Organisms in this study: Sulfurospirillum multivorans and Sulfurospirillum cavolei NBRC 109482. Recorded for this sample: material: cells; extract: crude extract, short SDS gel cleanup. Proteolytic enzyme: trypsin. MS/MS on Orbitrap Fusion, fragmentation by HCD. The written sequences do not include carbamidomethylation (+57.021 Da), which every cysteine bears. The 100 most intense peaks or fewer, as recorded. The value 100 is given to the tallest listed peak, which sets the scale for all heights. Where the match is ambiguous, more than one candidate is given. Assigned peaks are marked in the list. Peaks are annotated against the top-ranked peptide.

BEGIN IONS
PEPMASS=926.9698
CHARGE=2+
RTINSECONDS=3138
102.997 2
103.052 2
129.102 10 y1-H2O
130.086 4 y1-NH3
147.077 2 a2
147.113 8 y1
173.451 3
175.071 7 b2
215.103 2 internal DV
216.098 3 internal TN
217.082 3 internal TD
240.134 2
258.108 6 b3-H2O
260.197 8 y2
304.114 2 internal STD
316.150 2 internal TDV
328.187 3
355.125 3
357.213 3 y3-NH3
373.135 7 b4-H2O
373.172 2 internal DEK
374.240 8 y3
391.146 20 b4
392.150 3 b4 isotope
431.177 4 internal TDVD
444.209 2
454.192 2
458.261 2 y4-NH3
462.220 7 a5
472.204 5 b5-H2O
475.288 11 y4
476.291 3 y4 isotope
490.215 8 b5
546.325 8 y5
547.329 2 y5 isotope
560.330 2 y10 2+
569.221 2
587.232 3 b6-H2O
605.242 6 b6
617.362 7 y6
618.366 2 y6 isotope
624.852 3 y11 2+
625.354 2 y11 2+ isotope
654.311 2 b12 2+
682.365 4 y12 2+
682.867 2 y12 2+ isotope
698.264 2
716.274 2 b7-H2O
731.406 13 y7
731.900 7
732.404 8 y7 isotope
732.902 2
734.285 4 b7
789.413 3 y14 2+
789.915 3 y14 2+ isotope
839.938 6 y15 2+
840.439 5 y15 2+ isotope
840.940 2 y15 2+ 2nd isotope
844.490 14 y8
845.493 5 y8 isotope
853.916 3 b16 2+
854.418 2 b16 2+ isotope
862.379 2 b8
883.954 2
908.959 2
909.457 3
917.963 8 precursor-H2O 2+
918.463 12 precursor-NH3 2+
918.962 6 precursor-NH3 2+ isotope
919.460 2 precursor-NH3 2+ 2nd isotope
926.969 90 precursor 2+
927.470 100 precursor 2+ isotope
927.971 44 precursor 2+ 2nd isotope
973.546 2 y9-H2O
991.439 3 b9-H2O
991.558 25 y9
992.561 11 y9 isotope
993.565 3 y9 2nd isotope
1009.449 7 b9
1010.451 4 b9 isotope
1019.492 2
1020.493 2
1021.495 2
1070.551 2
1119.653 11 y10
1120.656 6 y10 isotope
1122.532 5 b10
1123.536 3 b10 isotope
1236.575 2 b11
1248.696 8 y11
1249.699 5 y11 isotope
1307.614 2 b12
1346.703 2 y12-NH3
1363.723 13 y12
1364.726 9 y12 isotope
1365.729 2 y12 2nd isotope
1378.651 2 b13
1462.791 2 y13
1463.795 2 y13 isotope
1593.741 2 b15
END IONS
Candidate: SSTDVDEKFLNAATNLK
Certainty: almost certain
Mods: none
Share of listed intensity explained: 93%
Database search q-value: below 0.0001
Protein's organism: Sulfurospirillum multivorans
Residues the ladder does not order: none